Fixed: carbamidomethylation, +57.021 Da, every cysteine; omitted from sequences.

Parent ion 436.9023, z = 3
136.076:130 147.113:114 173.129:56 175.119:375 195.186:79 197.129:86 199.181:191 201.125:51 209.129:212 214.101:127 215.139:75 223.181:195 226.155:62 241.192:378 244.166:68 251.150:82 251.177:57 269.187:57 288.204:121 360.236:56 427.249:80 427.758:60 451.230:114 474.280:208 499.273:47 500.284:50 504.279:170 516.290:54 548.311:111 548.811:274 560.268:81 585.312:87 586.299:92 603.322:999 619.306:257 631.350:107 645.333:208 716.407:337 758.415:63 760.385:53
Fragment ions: y1 +K = 147.113; y5 = 631.350; b2 +HL = 251.150; b4 +AE = 451.230
Proposed sequence: HLAEINQLNEK, 90%
Explained intensity: 7%
Protein: BCP inhibitor (bcpi, Q9XZP6)

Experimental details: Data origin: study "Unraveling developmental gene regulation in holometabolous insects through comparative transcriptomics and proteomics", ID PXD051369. Source species: Bombyx mori. Sample details: material: whole animal; time: pupa, day 3 post-pupation; stage: pupa. The sample was digested using trypsin. Spectra were acquired by HCD fragmentation; the instrument was Orbitrap Exploris 480.